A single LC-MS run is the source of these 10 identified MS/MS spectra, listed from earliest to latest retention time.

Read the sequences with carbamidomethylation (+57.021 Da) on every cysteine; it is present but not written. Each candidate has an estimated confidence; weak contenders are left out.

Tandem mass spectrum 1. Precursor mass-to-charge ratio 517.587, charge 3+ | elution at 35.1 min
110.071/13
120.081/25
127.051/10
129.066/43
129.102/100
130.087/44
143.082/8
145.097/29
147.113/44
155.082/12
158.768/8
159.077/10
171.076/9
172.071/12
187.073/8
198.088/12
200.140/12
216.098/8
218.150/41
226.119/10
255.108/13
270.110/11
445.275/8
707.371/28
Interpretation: AGNTADADKFDNLAK 0.90
Precursor neutral mass: 1549.739 Da
Peaks accounted for: y1-H2O = 129.102, y1 = 147.113, y1-NH3 = 130.087, b2 = 129.066, y2 = 218.150, y6 = 707.371, imm F = 120.081, internal-NT-H2O = 198.088, internal-GN = 172.071, y2-H2O = 200.140, internal-AD-CO = 159.077, internal-NT = 216.098, y4 = 445.275, internal-AD = 187.073

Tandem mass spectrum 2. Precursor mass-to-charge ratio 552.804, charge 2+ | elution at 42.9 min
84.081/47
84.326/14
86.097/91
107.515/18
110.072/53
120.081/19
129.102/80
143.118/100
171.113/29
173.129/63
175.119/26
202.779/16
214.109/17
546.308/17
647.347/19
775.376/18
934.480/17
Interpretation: AVSSLTSGLGGR 0.90
Precursor neutral mass: 1103.593 Da
Peaks accounted for: a2 = 143.118, imm L/I = 86.097, b2 = 171.113, y1 = 175.119, y7 = 647.347

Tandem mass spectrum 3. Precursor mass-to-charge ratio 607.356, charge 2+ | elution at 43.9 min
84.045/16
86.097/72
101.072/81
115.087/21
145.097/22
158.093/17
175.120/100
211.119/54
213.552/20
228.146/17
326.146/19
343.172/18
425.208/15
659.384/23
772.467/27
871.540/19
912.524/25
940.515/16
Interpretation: ARDVLSLGQVR 0.99
Precursor neutral mass: 1212.697 Da
Peaks accounted for: y1 = 175.120, imm Q = 101.072, imm L/I = 86.097, b2-NH3 = 211.119, y7 = 772.467, a9 = 912.524, y6 = 659.384, b3-NH3 = 326.146, y8 = 871.540, b3 = 343.172, y1-NH3 = 158.093, b2 = 228.146, imm Q-NH3 = 84.045, b9 = 940.515, b4-NH3 = 425.208

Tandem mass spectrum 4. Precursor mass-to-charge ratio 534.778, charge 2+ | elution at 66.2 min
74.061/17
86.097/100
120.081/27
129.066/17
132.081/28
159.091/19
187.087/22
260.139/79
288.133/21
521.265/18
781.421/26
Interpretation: TWFITGTSR 0.90
Precursor neutral mass: 1067.541 Da
Peaks accounted for: imm L/I = 86.097, a2 = 260.139, imm F = 120.081, y7 = 781.421, b2 = 288.133, imm W = 159.091, y5 = 521.265, a1 = 74.061

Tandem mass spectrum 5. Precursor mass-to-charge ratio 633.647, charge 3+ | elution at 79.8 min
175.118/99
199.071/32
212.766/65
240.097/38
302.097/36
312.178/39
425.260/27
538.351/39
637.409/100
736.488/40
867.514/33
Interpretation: ESGSIEQDADMVVLLHR 0.90
Precursor neutral mass: 1897.919 Da
Peaks accounted for: y5 = 637.409, y1 = 175.118, y6 = 736.488, y4 = 538.351, y2 = 312.178, internal-DAD = 302.097, y7 = 867.514, b2-H2O = 199.071, y3 = 425.260

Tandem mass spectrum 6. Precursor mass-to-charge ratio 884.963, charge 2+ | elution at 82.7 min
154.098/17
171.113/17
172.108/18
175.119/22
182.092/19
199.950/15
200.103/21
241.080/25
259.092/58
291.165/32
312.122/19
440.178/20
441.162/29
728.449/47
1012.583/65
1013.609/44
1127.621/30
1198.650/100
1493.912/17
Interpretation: QAEEIADGGGIGAGLAALR 0.90
Precursor neutral mass: 1767.911 Da
Peaks accounted for: y14 = 1198.650, y12 = 1012.583, internal-EE = 259.092, y8 = 728.449, y13 = 1127.621, b4-NH3 = 441.162, internal-EE-H2O = 241.080, y1 = 175.119, b2 = 200.103, b4-H2O = 440.178, b3-NH3 = 312.122, b2-H2O = 182.092, a2 = 172.108, internal-GI = 171.113

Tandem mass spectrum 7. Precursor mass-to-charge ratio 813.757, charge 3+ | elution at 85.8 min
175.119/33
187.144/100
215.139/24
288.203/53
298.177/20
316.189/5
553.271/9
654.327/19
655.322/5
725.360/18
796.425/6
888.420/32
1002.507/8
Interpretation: TITLGSGAVHETSALIYATGSAYR 0.90
Precursor neutral mass: 2438.249 Da
Peaks accounted for: a2 = 187.144, y1 = 175.119, y8 = 888.420, b2 = 215.139, b3-H2O = 298.177, y6 = 654.327, y7 = 725.360, y5 = 553.271, b3 = 316.189

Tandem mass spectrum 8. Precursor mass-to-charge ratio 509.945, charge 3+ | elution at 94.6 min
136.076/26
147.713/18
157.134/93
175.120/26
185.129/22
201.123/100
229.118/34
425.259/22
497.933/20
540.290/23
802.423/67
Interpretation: ALDLEAIYVDLHR 0.90
Precursor neutral mass: 1526.813 Da
Peaks accounted for: internal-LD-CO = 201.123, a2 = 157.134, y6 = 802.423, internal-LD = 229.118, imm Y = 136.076, y1 = 175.120, y4 = 540.290, b2 = 185.129, y3 = 425.259

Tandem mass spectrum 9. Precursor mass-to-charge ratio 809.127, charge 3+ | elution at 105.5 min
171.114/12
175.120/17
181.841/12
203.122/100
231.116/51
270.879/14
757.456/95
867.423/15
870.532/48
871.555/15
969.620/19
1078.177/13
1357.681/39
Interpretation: MVFLERPGVAAADVVLPTGLLTR 0.90
Precursor neutral mass: 2424.359 Da
Peaks accounted for: a2 = 203.122, y7 = 757.456, b2 = 231.116, y8 = 870.532, b13 = 1357.681, y9 = 969.620, y1 = 175.120, internal-VA = 171.114

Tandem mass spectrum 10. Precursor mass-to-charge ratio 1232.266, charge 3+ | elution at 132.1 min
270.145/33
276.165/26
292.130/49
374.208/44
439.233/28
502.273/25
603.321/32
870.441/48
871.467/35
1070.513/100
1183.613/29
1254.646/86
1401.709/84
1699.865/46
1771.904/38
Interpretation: ATPIYQTTSYVFDNADHAANLFALAEFGNIYTR 0.90
Precursor neutral mass: 3693.776 Da
Peaks accounted for: y9 = 1070.513, y11 = 1254.646, y12 = 1401.709, internal-YQ = 292.130, y7 = 870.441, y15 = 1699.865, internal-PIY = 374.208, b3 = 270.145, y10 = 1183.613, y3 = 439.233, y2 = 276.165

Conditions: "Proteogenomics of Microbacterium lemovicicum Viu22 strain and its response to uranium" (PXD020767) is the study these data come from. This one is from Microbacterium sp. LEw-1055. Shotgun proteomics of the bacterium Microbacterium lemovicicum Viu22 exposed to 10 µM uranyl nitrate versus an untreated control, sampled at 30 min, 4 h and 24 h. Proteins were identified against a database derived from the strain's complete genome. The sample: strain: Viu22. enzyme=trypsin. MS/MS acquired on Q Exactive HF.